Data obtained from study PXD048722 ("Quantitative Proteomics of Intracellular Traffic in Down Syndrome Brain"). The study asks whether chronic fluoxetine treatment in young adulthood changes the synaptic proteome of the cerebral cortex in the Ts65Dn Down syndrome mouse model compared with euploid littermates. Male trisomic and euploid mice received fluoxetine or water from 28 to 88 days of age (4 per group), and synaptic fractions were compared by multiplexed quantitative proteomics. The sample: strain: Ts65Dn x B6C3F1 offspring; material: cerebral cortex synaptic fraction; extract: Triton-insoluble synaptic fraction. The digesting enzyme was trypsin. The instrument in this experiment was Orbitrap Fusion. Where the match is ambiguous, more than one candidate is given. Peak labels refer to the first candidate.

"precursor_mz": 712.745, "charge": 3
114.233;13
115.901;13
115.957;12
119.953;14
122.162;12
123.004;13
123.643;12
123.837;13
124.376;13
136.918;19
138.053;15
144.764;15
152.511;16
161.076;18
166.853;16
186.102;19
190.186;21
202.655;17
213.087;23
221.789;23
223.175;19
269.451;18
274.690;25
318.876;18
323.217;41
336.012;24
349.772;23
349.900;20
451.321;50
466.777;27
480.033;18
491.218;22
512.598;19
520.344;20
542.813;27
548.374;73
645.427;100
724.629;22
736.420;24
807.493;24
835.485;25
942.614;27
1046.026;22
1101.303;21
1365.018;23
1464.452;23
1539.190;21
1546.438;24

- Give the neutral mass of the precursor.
  2135.213 Da, obtained as 3 × (m/z − 1.00728).

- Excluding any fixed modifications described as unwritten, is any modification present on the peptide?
  Yes, this peptide has a TMTpro tag on K2 and a TMTpro tag on K14.

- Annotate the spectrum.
  274.690	y2++
323.217	y3++
451.321	y1+
466.777	b6++
520.344	b2+
548.374	y2+
645.427	y3+
736.420	b4+
807.493	a5+
835.485	b5+

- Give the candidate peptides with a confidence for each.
  SK[TMTpro]ESVPDFPLSPPK[TMTpro]
ID confidence: 99%

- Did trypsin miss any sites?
  missed=1; after K2.